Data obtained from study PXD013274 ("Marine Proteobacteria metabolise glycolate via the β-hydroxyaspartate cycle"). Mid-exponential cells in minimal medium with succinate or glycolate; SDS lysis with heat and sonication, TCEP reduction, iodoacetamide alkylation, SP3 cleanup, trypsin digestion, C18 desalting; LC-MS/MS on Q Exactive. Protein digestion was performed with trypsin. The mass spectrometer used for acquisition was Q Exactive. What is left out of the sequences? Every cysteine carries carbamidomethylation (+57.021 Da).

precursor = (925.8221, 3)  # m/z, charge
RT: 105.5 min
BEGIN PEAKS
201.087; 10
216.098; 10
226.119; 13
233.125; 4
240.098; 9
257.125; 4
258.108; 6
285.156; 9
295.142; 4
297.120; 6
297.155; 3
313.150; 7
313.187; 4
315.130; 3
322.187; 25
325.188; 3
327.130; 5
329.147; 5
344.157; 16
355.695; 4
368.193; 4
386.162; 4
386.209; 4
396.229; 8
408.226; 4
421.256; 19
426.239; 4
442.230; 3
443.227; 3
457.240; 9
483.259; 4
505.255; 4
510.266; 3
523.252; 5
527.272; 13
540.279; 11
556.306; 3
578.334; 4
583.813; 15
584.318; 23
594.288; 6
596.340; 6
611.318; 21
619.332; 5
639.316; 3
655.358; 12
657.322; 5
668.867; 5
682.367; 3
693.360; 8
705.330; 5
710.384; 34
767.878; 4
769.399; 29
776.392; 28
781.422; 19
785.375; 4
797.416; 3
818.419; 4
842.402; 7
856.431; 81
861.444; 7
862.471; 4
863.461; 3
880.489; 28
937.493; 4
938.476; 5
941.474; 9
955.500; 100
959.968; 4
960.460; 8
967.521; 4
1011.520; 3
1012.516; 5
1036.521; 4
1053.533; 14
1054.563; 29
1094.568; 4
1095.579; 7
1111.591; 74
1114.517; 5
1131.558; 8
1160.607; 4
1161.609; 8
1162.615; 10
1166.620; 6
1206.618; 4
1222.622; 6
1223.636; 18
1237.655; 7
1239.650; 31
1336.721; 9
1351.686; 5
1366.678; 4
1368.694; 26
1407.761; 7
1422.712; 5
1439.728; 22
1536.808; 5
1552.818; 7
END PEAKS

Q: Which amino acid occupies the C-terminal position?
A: Arginine, written R.

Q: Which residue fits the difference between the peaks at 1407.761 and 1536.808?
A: A residue mass of 129.043, that of glutamate (E), matches the observed gap of 129.047.

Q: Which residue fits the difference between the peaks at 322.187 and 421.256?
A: Between the peaks lies a gap of 99.069, matching valine (V), for which the residue mass is 99.068.

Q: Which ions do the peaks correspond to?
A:
322.187 y2 +FR
421.256 y3 +V
584.318 y4 +Y
655.358 y5 +A
769.399 y6 +N
856.431 y7 +S
955.500 y8 +V
1054.563 y9 +V
1111.591 y10 +G
1239.650 y11 +Q
1368.694 y12 +E
1439.728 y13 +A
1552.818 y14 +L
325.188 b4
396.229 b5 +A
483.259 b6 +S
596.340 b7 +L
710.384 b8 +N
781.422 b9 +A
880.489 b10 +V
967.521 b11 +S
1095.579 b12 +Q
1223.636 b13 +Q
1336.721 b14 +L
1407.761 b15 +A
1536.808 b16 +E
937.493 y8-H2O
938.476 y8-NH3
1094.568 y10-NH3
1222.622 y11-NH3
611.318 y11-H2O++
1422.712 y13-NH3
578.334 b7-H2O
693.360 b8-NH3
862.471 b10-H2O
863.461 b10-NH3
1206.618 b13-NH3
201.087 internal AE
216.098 internal SQ
226.119 internal APG
240.098 internal EQ-H2O
257.125 internal QQ
258.108 internal EQ
285.156 internal NAV
297.120 internal EQG-H2O
297.155 internal APGA
313.150 internal PGAS
313.187 internal QLA
315.130 internal EQG
329.147 internal AEQ
344.157 internal SQQ
442.230 internal QLAE
443.227 internal VSQQ
457.240 internal SQQL
540.279 internal PGASLN

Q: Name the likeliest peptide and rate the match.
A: VAPGASLNAVSQQLAEQGVVSNAYVFR
Assignment confidence: 99%

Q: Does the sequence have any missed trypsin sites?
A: It has none.